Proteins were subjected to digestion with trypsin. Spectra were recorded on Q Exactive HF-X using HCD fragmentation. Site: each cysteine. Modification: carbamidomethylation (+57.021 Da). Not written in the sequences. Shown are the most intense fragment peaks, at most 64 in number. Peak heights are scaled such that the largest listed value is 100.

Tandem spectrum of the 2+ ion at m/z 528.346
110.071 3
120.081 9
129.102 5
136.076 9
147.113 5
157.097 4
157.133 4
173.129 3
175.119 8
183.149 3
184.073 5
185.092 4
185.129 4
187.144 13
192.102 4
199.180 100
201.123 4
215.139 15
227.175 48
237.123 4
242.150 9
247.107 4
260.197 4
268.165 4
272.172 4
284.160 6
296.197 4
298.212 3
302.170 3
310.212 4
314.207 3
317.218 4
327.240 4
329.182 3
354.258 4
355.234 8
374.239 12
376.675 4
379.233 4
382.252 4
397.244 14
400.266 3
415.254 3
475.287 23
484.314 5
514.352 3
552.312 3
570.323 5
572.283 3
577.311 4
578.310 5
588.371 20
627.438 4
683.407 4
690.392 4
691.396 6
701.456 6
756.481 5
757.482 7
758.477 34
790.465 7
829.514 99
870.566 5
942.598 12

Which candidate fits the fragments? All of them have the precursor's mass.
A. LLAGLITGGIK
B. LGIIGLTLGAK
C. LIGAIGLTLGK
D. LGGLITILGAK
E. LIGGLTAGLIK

A; LLAGLITGGIK. Ion matches (b and y): 13 for A, 2 for B, 9 for C, 2 for D and 7 for E.

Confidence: secure, 99%
Marked peaks: 129.102: y1-18 | 147.113: y1 | 157.133: int LA-28 | 185.129: int LA | 187.144: int IT-28 | 199.180: a2 | 215.139: int IT | 227.175: b2 | 242.150: int LAG | 260.197: y2 | 298.212: b3 | 317.218: y3 | 327.240: a4 | 329.182: int ITGG | 355.234: b4 | 374.239: y4 | 475.287: y5 | 588.371: y6 | 701.456: y7 | 758.477: y8 | 829.514: y9 | 942.598: y10